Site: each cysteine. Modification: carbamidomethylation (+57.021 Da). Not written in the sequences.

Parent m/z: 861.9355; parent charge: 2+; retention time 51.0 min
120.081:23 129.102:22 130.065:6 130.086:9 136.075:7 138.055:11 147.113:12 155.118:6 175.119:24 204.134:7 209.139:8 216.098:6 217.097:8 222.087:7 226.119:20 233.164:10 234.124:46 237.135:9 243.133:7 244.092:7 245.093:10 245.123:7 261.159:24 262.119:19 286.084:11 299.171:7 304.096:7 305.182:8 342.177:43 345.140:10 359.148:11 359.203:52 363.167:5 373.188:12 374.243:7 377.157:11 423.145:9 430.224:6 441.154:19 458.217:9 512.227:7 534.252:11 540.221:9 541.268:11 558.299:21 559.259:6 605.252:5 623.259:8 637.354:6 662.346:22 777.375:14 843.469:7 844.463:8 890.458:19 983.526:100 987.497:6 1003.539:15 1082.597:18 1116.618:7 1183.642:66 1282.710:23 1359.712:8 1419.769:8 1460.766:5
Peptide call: (+42.01)-NM(+15.99)HVTVPTNIPQASR - 80%; or anything else - 20%
Peak assignments: 175.119 y1, 245.123 y2-17, 286.084 b2-18, 304.096 b2, 377.157 b3-64, 423.145 b3-18, 441.154 b3, 512.227 a4, 540.221 b4, 541.268 y5-17, 558.299 y5, 623.259 b5-18, 983.526 y9, 1082.597 y10, 1183.642 y11, 1282.710 y12, 1419.769 y13

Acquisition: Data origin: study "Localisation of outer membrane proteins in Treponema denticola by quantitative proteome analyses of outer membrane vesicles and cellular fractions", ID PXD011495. Sample from Treponema denticola ATCC 35405. Label-free proteomics of Treponema denticola outer membrane vesicles and cellular fractions to localise outer membrane proteins and lipoproteins. Whole cell samples are compared with other fractions across replicates. Experimental condition: strain: ATCC 35405. The peptides result from digestion with trypsin. Tandem mass spectra were obtained on Q Exactive.